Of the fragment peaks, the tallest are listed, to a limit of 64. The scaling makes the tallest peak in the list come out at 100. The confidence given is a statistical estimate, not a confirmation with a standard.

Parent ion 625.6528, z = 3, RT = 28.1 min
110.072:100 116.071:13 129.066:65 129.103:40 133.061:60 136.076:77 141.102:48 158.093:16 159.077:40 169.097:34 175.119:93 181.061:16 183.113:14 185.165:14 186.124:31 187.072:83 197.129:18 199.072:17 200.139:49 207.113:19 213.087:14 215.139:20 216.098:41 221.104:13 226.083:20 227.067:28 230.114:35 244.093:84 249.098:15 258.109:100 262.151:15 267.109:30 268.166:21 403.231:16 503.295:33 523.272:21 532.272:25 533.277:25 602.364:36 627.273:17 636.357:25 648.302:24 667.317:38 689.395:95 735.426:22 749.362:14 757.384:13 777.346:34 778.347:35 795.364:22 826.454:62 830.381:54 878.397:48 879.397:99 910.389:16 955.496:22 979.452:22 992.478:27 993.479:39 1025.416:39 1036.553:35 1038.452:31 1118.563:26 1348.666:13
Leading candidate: DQVK[+57.0215]TQYEHSVQISR
Probability correct: 0.70
Precursor neutral mass: 1873.937 Da
Matched peaks: H immonium = 110.072; Y immonium = 136.076; y1-NH3 = 158.093; y1 = 175.119; a2 = 216.098; b2-H2O = 226.083; b2-NH3 = 227.067; b2 = 244.093; y2 = 262.151; y4 = 503.295; y5 = 602.364; y6 = 689.395; b6 = 757.384; y7 = 826.454; y8 = 955.496; y9 = 1118.563

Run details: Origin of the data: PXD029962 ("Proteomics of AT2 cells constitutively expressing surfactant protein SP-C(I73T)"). Sample from Mus musculus. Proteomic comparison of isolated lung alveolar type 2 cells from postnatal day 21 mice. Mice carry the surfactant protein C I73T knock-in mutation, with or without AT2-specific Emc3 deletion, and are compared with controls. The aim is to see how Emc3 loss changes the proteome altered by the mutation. Sample conditions: strain: C57BL/6J; material: isolated lung alveolar type 2 cells; genotype: Sftpc I73T knock-in with Emc3 deletion in AT2 cells (I73T/CreERT;Emc3 flox/flox). The protease used was trypsin. Instrument: Q Exactive HF; fragmentation: HCD.